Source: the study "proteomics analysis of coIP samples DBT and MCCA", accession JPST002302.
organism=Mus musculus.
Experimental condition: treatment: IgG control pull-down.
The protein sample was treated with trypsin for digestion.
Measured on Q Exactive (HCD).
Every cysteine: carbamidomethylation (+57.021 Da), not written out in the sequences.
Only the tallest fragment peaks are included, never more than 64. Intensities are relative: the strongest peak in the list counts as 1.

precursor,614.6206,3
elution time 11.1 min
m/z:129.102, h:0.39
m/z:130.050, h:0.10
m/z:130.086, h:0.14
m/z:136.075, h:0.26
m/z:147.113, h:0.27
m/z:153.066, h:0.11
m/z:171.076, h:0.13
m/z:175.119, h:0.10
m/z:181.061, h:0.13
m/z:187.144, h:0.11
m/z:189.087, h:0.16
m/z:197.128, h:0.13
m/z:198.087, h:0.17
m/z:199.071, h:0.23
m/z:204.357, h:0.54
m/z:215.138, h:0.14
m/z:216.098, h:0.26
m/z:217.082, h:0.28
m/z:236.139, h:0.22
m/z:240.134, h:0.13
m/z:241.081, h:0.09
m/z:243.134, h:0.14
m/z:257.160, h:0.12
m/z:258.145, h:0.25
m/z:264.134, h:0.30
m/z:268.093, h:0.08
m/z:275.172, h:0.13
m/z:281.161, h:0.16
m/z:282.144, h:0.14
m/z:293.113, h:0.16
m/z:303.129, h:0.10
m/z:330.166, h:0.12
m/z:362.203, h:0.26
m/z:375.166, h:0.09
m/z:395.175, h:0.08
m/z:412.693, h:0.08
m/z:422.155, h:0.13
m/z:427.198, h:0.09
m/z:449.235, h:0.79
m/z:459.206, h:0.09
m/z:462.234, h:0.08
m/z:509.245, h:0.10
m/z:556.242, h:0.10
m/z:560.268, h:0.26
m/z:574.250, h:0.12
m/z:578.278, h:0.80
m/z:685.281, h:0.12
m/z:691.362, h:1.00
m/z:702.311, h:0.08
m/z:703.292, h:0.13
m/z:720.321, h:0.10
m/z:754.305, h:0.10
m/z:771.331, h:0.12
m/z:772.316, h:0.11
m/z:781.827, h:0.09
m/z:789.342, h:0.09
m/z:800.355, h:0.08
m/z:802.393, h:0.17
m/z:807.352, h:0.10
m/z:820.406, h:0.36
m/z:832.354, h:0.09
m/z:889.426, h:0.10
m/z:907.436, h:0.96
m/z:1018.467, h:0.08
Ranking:
#1 [Acetyl]-QKYEESQSELESSQK | 85%
#2 QK[Acetyl]YEESQSELESSQK | 15%
Positional isomers that this scan does not fully resolve.
PTMs: acetylation on the N-terminus
Monoisotopic mass: 1840.8327 Da
Precursor error: +4.0 ppm
Explained intensity: 76%
Cleavages seen: 12 of 14
Precursor neutral mass: 1840.840 Da
Order taken from the database: K2-Y3
Fragment ions, assuming the first: 691.362 = y6; 907.436 = y8; 578.278 = y5; 449.235 = y4; 129.102 = y1-H2O; 820.406 = y7; 217.082 = internal-ES; 147.113 = y1; 362.203 = y3; 216.098 = internal-SQ; 136.075 = imm. Y; 560.268 = y5-H2O; 258.145 = y2-NH3; 199.071 = internal-ES-H2O; 198.087 = internal-SQ-H2O; 802.393 = y7-H2O; 281.161 = b2-H2O; 189.087 = internal-ES-CO; 293.113 = internal-YE; 215.138 = internal-EL-CO; 282.144 = b2-NH3; 243.134 = internal-EL; 130.086 = y1-NH3; 275.172 = y2; 171.076 = b1; 422.155 = internal-YEE; 703.292 = b5-NH3; 257.160 = y2-H2O; 330.166 = internal-SEL; 574.250 = b4-NH3; 889.426 = y8-H2O; 303.129 = internal-SQS; 807.352 = b6; 509.245 = y9-H2O(2+); 720.321 = b5; 789.342 = b6-H2O; 459.206 = b7-H2O(2+); 395.175 = b6-H2O(2+); 462.234 = b3; 1018.467 = y9-NH3; 702.311 = b5-H2O